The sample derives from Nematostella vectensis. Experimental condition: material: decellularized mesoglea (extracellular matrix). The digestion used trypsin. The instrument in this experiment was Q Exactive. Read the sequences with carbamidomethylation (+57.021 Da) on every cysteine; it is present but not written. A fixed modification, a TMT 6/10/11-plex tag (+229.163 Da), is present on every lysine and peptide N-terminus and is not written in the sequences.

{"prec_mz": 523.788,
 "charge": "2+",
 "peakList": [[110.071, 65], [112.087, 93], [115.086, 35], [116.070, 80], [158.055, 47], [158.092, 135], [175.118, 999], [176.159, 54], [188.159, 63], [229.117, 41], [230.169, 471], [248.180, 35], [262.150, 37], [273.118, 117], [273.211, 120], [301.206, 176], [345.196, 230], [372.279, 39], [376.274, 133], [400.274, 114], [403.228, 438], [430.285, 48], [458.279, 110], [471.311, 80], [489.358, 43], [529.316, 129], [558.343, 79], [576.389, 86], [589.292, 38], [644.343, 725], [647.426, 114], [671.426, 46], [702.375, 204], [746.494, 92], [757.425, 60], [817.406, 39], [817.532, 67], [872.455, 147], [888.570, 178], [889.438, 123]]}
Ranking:
1) DLADIDR	very high
Theoretical neutral mass: 1045.5607 Da
Matched intensity: 67%
Bond coverage: 6 of 6
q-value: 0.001
Protein match: Acid phosphatase (NEMVEDRAFT_v1g103923, A7S424)
Location: 180-186
Protein's organism: Nematostella vectensis
Neutral mass: 1045.561 Da
Matched peaks: [(175.118, "y1"), (403.228, "y3"), (589.292, "y5"), (702.375, "y6"), (345.196, "b1"), (458.279, "b2"), (529.316, "b3"), (644.343, "b4"), (757.425, "b5"), (872.455, "b6"), (158.092, "y1-NH3"), (273.118, "y2-NH3"), (430.285, "a2"), (229.117, "internal-DI"), (112.087, "imm(R-NH3)"), (230.169, "cleaved tag")]